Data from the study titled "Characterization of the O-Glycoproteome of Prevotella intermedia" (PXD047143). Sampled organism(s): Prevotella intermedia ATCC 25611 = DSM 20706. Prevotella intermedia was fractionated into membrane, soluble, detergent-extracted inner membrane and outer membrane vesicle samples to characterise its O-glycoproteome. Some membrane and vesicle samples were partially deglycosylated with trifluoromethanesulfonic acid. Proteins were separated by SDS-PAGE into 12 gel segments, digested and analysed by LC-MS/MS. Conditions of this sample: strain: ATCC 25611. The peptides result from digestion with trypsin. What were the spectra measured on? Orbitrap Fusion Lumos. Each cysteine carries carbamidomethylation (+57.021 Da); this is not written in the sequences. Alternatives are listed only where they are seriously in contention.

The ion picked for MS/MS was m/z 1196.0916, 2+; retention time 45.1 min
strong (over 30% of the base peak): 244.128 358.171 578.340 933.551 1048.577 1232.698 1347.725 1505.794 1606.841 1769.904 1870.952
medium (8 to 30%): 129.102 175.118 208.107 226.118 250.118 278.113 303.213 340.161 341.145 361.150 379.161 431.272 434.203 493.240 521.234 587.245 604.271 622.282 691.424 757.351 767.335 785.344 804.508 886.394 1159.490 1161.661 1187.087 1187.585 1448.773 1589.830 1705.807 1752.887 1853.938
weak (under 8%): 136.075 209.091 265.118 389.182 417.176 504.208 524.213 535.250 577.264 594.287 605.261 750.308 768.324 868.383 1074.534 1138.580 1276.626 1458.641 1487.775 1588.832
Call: DKNYTYTGTDAIDEIIFQKR
Probability: 0.99
Alternative assignments: n/a
Formula: C106H163N27O36; Calculated mass: 2390.1754 Da; Intensity explained: 92%; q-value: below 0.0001; Order not fixed by the main ion series: none
Fragment ions: 175.118 -> y1 | 303.213 -> y2 | 431.272 -> y3 | 578.340 -> y4 | 691.424 -> y5 | 804.508 -> y6 | 933.551 -> y7 | 1048.577 -> y8 | 1161.661 -> y9 | 1232.698 -> y10 | 1347.725 -> y11 | 1448.773 -> y12 | 1505.794 -> y13 | 1606.841 -> y14 | 1769.904 -> y15 | 1870.952 -> y16 | 1074.534 -> y18^2 | 1138.580 -> y19^2 | 244.128 -> b2 | 358.171 -> b3 | 521.234 -> b4 | 622.282 -> b5 | 785.344 -> b6 | 886.394 -> b7 | 1159.490 -> b10 | 1458.641 -> b13 | 1487.775 -> y13-H2O | 1588.832 -> y14-H2O | 1752.887 -> y15-NH3 | 1853.938 -> y16-NH3 | 226.118 -> b2-H2O | 340.161 -> b3-H2O | 341.145 -> b3-NH3 | 504.208 -> b4-NH3 | 604.271 -> b5-H2O | 605.261 -> b5-NH3 | 767.335 -> b6-H2O | 768.324 -> b6-NH3 | 868.383 -> b7-H2O | 493.240 -> a4 | 594.287 -> a5 | 757.351 -> a6 | 1187.087 -> precursor-H2O^2 | 1187.585 -> precursor-NH3^2 | 250.118 -> int NY-CO | 265.118 -> int YT | 278.113 -> int NY | 361.150 -> int NYT-H2O | 379.161 -> int NYT | 136.075 -> immonium Y | 1589.830 -> y14-H2O M+1